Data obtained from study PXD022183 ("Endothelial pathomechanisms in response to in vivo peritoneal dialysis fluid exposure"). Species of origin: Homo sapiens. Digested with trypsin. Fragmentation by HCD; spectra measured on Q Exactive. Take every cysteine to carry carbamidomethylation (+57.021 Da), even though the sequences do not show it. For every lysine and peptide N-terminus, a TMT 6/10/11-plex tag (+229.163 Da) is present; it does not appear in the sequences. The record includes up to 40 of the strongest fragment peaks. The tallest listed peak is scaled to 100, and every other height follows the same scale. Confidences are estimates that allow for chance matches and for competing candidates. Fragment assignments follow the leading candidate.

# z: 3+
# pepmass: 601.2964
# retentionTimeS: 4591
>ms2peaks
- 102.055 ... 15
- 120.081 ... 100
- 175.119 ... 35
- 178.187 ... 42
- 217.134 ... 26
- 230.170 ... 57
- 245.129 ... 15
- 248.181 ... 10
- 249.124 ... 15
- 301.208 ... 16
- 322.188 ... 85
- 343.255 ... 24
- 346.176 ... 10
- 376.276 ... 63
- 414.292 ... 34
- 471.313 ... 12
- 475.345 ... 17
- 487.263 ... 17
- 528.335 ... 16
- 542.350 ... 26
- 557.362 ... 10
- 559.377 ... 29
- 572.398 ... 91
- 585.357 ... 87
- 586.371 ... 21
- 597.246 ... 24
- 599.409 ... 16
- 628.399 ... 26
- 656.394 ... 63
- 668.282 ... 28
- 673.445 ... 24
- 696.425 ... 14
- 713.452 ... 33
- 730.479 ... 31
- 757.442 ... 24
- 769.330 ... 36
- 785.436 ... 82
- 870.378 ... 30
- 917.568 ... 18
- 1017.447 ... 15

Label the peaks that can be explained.
y(1) +R = 175.12, y(2) +F = 322.19, y(4) +CD = 597.25, y(5) +A = 668.28, y(6) +T = 769.33, y(7) +T = 870.38, y(8) +F = 1017.45, b(1) +A = 301.21, b(2) +L = 414.29, b(3) +G = 471.31, b(4) +G = 528.34, b(5) +G = 585.36, b(6) +A = 656.39, b(7) +E = 785.44, a(5) = 557.36, a(6) = 628.40, a(7) = 757.44, int(FT) = 249.12, immonium E = 102.06, immonium F = 120.08, whole tag = 230.17

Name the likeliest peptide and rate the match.
ALGGGAEFTTACDFR, confident, 99%